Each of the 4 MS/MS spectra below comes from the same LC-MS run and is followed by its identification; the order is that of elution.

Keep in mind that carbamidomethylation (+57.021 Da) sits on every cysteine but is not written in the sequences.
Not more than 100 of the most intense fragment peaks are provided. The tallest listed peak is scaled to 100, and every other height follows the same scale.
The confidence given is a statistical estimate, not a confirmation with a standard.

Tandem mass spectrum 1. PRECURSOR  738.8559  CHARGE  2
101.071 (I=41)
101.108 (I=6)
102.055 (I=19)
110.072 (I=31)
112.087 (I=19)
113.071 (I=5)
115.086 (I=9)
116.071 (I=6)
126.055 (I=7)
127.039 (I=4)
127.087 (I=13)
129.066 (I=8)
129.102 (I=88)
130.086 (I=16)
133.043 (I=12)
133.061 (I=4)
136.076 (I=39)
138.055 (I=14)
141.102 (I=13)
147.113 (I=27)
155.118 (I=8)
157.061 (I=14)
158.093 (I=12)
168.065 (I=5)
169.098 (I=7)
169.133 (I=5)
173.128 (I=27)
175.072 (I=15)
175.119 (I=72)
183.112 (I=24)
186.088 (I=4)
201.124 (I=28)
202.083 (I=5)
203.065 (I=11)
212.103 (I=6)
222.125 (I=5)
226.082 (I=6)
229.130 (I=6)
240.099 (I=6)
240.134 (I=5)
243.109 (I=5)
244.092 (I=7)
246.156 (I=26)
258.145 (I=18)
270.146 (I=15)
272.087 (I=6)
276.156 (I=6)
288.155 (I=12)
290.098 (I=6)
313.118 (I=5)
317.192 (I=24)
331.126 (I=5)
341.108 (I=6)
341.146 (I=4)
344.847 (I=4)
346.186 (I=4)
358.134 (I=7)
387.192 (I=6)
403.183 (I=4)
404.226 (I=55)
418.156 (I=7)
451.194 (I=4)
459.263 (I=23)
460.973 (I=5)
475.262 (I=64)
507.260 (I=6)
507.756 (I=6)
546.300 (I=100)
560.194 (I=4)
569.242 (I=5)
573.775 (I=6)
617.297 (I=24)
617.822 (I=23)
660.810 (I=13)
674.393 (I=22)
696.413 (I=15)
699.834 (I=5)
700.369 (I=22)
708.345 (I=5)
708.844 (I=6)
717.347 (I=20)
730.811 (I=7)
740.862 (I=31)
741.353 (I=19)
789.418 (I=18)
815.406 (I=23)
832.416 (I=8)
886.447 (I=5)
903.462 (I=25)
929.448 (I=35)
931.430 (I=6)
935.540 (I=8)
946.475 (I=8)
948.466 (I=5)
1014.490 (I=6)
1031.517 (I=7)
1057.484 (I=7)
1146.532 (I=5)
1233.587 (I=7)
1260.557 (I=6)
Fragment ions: y1 at 175.119; y2 at 246.156; y3 at 317.192; y4 at 404.226; y5 at 475.262; y6 at 546.300; y7 at 674.393; y8 at 789.418; y9 at 903.462; y10 at 1031.517; y11 at 1146.532; y11^2+ at 573.775; y12 at 1233.587; y12^2+ at 617.297; y13^2+ at 660.810; y1-NH3 at 158.093; y2-NH3 at 229.130; y4-NH3 at 387.192; y9-NH3 at 886.447; y10-NH3 at 1014.490; y10-H2O^2+ at 507.260; y10-NH3^2+ at 507.756; a1 at 129.102; internal SS-H2O at 157.061; internal SS at 175.072; internal SD at 203.065; internal QN at 243.109; internal DQ at 244.092; internal SSD-H2O at 272.087; internal SSD at 290.098; internal SDQ at 331.126; internal DQN at 358.134; internal SSDQ at 418.156; Imm-Q at 101.071; Imm-K at 101.108; Imm-R-NH3 at 112.087
Possible peptides:
- (carb)-LSSDQNDKAASAAR, probability 0.99
Calculated mass: 1475.6964 Da
Intensity explained: 50%
Protein match: Lamin-B2 (LMNB2, Q03252)

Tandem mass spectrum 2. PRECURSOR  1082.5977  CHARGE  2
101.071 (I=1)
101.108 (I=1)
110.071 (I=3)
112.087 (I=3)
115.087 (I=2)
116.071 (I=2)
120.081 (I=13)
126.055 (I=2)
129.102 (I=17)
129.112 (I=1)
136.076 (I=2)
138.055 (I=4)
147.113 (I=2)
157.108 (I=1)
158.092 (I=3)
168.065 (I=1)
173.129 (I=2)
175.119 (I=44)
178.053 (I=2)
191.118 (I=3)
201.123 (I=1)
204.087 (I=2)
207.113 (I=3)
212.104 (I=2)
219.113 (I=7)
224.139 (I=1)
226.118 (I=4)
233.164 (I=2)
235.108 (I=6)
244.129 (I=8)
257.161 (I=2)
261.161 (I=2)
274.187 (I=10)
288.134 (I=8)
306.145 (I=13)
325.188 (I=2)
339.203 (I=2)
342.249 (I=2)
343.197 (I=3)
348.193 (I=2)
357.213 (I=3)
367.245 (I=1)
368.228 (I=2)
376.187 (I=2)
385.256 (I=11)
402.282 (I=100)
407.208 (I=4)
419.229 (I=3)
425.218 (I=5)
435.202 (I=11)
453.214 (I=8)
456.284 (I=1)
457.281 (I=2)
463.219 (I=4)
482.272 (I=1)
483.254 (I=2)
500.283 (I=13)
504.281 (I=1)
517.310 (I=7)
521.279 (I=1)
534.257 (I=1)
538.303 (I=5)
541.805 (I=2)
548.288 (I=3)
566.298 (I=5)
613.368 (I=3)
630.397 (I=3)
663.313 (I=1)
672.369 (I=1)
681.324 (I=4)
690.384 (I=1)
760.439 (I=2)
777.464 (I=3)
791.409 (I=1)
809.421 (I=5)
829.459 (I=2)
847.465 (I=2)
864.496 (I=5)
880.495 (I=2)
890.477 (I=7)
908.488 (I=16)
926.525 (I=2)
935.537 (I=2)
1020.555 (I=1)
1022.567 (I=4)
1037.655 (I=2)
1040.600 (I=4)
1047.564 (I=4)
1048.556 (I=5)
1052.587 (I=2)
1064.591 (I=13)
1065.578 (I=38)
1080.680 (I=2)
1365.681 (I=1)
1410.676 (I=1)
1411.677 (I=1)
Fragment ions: y1 at 175.119; y2 at 274.187; y3 at 402.282; y4 at 517.310; y5 at 630.397; y6 at 777.464; y7 at 864.496; y8 at 935.537; b9^2+ at 541.805; y1-H2O at 157.108; y1-NH3 at 158.092; y2-NH3 at 257.161; y3-NH3 at 385.256; y4-NH3 at 500.283; y5-NH3 at 613.368; y6-NH3 at 760.439; y7-NH3 at 847.465; b9-H2O at 1064.591; b9-NH3 at 1065.578; internal FA-CO at 191.118; internal SF-CO at 207.113; internal FA at 219.113; internal FI-CO at 233.164; internal SF at 235.108; internal DK at 244.129; internal FI at 261.161; internal FAS-H2O at 288.134; internal FAS at 306.145; internal DKV at 343.197; internal SFI at 348.193; internal IDK at 357.213; internal FID at 376.187; internal ASFI at 419.229; internal FASF at 453.214; internal IDKV at 456.284; internal SFID at 463.219; internal FIDK at 504.281; Imm-Q at 101.071; Imm-K at 101.108; Imm-R-NH3 at 112.087; Imm-F at 120.081; Imm-R at 129.112
Possible peptides:
- (carb)-EQIKALNNKFASFIDKVR, probability 0.99
Calculated mass: 2163.1800 Da
Intensity explained: 69%

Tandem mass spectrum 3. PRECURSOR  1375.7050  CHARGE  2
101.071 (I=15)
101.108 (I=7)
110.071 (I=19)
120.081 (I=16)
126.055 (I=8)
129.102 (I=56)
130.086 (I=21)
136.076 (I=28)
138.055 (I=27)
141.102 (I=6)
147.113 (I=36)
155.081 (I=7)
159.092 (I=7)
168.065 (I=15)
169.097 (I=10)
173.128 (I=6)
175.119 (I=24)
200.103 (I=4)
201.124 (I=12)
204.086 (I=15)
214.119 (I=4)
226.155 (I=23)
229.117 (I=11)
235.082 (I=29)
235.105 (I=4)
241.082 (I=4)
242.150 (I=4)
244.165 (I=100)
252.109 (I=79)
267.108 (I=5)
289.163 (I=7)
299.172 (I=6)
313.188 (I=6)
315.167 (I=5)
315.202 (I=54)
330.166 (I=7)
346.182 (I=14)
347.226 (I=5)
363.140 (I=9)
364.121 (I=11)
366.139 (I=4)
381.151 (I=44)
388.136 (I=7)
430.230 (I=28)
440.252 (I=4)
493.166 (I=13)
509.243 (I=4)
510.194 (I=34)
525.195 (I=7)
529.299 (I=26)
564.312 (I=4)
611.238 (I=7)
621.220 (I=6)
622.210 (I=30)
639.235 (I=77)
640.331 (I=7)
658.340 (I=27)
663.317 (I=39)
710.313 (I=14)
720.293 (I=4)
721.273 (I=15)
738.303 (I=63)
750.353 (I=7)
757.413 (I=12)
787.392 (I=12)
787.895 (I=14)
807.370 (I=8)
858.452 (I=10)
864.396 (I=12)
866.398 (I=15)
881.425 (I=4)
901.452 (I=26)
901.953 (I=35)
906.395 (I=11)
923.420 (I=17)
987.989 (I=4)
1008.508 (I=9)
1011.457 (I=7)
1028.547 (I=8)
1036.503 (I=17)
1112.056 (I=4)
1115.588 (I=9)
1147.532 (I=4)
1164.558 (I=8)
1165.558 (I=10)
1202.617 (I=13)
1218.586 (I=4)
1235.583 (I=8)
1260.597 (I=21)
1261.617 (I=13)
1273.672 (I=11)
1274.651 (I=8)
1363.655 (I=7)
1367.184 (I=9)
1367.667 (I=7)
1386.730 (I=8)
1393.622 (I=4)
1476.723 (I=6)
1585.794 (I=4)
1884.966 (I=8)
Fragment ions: y1 at 147.113; y2 at 244.165; y3 at 315.202; y4 at 430.230; y5 at 529.299; y6 at 658.340; y7 at 757.413; y8 at 858.452; y10 at 1028.547; y11 at 1115.588; y12 at 1202.617; y13 at 1273.672; y14 at 1386.730; b2 at 252.109; b3 at 381.151; b4 at 510.194; b5 at 639.235; b6 at 738.303; b7 at 866.398; b8 at 923.420; b9 at 1036.503; b10 at 1164.558; b11 at 1235.583; b12 at 1363.655; b13 at 1476.723; y1-H2O at 129.102; y1-NH3 at 130.086; y2-H2O at 226.155; y6-H2O at 640.331; b2-NH3 at 235.082; b3-H2O at 363.140; b3-NH3 at 364.121; b4-NH3 at 493.166; b5-H2O at 621.220; b5-NH3 at 622.210; b6-H2O at 720.293; b6-NH3 at 721.273; b8-NH3 at 906.395; b10-NH3 at 1147.532; b11-NH3 at 1218.586; b17-NH3^2+ at 881.425; b19-H2O^2+ at 987.989; a5 at 611.238; a6 at 710.313; a9 at 1008.508; internal AP-CO at 141.102; internal AP at 169.097; internal TV-CO at 173.128; internal QA at 200.103; internal TV at 201.124; internal EV at 229.117; internal LQ at 242.150; internal HE at 267.108; internal GLQ at 299.172; internal LQA at 313.188; internal TVE at 330.166; internal EEE at 388.136; internal HEEE at 525.195; Imm-Q at 101.071; Imm-K at 101.108; Imm-H at 110.071; b10 isotope at 1165.558
Possible peptides:
- NHEEEVKGLQAQIASSGLTVEVDAPK isolated at M+1, probability 0.90
Calculated mass: 2748.3930 Da
Intensity explained: 72%
Protein match: Keratin, type I cytoskeletal 18 (KRT18, P05783)

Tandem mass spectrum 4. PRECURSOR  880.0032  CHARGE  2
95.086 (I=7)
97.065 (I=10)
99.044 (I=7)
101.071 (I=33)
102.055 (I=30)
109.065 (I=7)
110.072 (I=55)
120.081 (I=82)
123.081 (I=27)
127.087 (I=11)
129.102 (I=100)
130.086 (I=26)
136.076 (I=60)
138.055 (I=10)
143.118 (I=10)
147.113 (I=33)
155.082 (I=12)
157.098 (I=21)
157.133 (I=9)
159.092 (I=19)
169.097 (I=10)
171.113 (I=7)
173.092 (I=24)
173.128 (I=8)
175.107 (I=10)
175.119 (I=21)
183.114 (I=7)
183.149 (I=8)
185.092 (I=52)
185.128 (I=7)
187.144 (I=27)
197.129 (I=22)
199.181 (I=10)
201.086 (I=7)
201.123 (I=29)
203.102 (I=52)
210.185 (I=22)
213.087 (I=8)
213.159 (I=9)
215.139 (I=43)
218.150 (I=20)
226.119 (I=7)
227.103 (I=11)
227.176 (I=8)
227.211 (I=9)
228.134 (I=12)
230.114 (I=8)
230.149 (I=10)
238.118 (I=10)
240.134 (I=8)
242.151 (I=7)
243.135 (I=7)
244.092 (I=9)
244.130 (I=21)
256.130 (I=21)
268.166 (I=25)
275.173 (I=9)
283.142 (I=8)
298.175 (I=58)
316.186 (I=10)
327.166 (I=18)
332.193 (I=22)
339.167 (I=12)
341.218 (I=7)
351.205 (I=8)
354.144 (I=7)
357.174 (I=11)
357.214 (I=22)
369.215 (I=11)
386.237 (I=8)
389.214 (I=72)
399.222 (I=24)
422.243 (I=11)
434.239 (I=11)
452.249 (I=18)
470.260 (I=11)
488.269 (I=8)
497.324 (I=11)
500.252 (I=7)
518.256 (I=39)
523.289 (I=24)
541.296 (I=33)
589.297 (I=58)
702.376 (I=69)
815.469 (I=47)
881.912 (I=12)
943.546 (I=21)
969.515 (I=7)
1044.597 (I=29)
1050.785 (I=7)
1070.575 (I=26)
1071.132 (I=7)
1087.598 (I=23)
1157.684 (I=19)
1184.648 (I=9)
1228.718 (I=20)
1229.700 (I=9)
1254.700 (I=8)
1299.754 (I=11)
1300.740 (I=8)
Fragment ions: y1 at 147.113; y2 at 218.150; y3 at 275.173; y4 at 332.193; y5 at 389.214; y6 at 518.256; y7 at 589.297; y8 at 702.376; y9 at 815.469; y11 at 1087.598; b2 at 203.102; b3 at 316.186; b5 at 488.269; y1-H2O at 129.102; y1-NH3 at 130.086; y2-NH3 at 201.123; y6-H2O at 500.252; y11-NH3 at 1070.575; y13-NH3 at 1254.700; b2-H2O at 185.092; b3-H2O at 298.175; b4-H2O at 399.222; b5-H2O at 470.260; b6-H2O at 541.296; a2 at 175.107; internal TAA-H2O at 226.119; internal EGG at 244.092; internal TAA at 244.130; internal LTAA at 357.214; internal ITK(carb) at 386.237; Imm-E at 102.055
Possible peptides:
- TTLTAAITK(carb)ILAEGGGAK, probability 0.99
Calculated mass: 1757.9887 Da
Intensity explained: 47%
Protein match: Elongation factor Tu, mitochondrial (TUFM, P49411)

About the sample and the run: Source species: Homo sapiens. Proteolysis was carried out with trypsin. Note that fragmentation was by HCD.